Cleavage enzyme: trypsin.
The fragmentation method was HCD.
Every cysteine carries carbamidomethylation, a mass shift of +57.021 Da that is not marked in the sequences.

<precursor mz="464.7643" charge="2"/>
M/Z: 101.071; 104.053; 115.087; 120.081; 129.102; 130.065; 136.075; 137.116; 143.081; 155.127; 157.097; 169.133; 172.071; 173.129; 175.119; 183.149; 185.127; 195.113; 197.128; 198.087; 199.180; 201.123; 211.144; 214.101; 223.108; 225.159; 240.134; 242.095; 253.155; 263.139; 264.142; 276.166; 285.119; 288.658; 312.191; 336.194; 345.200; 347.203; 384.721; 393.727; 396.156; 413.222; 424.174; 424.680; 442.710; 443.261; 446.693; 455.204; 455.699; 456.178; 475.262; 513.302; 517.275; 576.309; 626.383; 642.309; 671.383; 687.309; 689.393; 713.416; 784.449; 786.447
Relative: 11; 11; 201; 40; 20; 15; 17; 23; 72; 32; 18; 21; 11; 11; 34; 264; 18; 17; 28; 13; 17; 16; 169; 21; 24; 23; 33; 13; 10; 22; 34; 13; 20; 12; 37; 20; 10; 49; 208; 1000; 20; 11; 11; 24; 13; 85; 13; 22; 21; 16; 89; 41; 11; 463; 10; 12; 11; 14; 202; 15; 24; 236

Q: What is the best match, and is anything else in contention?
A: [Carbamyl]-VPLTQATR
Est. probability: 99%

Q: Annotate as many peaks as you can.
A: 101.071 [imm Q], 115.087 [a1+], 143.081 [b1+], 175.119 [y1+], 183.149 [int PL-CO], 211.144 [int PL], 240.134 [b2+], 276.166 [y2+], 288.658 [y5++], 312.191 [int PLT], 336.194 [y6-H2O++], 345.200 [y6++], 347.203 [y3+], 384.721 [y7-H2O++], 393.727 [y7++], 475.262 [y4+], 576.309 [y5+], 671.383 [y6-H2O+], 689.393 [y6+], 786.447 [y7+]

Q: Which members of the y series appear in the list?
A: y1, y2, y3, y4, y5, y6 and y7.

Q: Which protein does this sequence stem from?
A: Protein transport protein Sec23A (SEC23A, Q15436), residues 209 to 216.